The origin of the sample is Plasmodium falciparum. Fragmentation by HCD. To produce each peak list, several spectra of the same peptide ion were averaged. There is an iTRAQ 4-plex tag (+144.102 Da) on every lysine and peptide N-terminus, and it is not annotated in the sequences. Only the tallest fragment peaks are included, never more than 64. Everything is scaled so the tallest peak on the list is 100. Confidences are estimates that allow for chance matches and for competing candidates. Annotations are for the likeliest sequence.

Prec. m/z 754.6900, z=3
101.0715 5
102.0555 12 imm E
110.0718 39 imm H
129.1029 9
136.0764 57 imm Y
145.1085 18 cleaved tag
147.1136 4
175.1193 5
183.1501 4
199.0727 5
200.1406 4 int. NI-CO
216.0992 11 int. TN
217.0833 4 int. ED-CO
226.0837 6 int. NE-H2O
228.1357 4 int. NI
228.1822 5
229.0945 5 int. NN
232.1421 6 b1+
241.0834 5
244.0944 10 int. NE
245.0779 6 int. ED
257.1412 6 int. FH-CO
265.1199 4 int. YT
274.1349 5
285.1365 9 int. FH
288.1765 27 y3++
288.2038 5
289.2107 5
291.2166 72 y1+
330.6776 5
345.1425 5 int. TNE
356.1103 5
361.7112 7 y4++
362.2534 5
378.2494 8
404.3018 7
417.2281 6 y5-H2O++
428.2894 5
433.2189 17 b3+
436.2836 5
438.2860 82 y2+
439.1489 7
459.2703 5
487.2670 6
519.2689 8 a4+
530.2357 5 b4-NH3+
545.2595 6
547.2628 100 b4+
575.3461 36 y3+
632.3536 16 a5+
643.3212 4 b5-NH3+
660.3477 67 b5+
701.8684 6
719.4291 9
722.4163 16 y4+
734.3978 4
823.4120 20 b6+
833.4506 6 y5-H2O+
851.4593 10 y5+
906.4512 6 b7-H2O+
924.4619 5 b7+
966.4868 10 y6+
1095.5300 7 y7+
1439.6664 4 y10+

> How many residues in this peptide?
A total of 16 residues.

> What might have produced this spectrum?
SSNNIYTNEEDEFHFK (secure)